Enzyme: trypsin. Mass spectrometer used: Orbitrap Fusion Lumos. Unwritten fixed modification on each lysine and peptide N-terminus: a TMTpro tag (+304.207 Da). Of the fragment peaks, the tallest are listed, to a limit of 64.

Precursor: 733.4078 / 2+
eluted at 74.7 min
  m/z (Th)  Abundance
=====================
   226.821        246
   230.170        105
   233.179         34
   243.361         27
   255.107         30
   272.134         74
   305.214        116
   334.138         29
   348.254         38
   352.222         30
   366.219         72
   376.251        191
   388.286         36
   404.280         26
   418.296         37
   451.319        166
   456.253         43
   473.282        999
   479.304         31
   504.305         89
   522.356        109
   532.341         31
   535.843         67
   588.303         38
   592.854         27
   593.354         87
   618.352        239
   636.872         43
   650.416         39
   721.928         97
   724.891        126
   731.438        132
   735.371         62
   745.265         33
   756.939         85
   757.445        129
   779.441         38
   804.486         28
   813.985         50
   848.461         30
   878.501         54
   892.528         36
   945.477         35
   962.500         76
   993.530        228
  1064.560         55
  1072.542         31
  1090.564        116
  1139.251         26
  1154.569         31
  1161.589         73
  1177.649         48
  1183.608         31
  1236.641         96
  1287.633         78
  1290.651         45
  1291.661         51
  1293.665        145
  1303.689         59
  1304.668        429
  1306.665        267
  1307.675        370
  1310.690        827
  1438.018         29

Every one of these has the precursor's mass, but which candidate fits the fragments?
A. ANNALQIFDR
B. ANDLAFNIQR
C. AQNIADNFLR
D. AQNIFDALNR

Answer: D
Matching b and y ions: 2 for A, 2 for B, 8 for C and 14 for D.

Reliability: 0.99
Peak assignments: 272.13: y2-NH3, 305.21: whole tag, 334.14: int(FDA), 348.25: a1, 376.25: b1, 456.25: y4-NH3, 473.28: y4, 504.31: b2, 588.30: y5, 618.35: b3, 724.89: parent-NH3++, 731.44: b4, 735.37: y6, 848.46: y7, 878.50: b5, 945.48: y8-NH3, 962.50: y8, 993.53: b6, 1064.56: b7, 1072.54: y9-H2O, 1090.56: y9, 1177.65: b8